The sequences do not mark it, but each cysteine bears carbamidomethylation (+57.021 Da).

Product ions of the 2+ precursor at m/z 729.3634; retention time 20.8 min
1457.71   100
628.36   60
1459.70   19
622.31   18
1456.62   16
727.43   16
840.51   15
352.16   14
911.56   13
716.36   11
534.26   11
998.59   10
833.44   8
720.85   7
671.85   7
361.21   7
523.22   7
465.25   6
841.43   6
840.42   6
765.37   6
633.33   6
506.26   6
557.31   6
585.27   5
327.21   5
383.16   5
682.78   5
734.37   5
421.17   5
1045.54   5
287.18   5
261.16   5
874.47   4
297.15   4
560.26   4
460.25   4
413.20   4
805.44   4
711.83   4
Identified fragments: 261.16 (y2 +NK) | 765.37 (y6) | 622.31 (y10^2+) | 671.85 (y11^2+ +V) | 352.16 (b3 +DVH) | 465.25 (b4 +I) | 840.42 (b7 +LDF) | 720.85 (parent-NH3^2+) | 1457.71 (parent)
Proposed peptides:
1. DVHILDFGNWNK (prob. 0.99)
Calculated monoisotopic mass: 1456.7099 Da | Share of listed intensity explained: 37% | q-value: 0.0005 | Protein match: DUF2851 family protein (Amuc_1121, B2UR62) | Position in protein: 62-73 | Precursor neutral mass: 1456.712 Da | Residues whose order the peaks leave open: L5-D6, G8-W10, N11-K12

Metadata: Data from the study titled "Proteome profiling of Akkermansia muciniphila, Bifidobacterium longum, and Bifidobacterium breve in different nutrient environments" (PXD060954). This sample is of Akkermansia muciniphila ATCC BAA-835 origin. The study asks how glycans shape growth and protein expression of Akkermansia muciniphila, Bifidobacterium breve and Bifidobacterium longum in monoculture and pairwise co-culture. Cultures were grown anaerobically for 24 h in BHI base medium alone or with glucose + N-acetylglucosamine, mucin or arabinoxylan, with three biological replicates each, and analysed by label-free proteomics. Experimental condition: strain: ATCC BAA-835; treatment: monoculture; medium: BHI base medium; material: cell pellet; time: 24 h. Cleavage enzyme: trypsin. Tandem mass spectra were obtained on timsTOF Pro.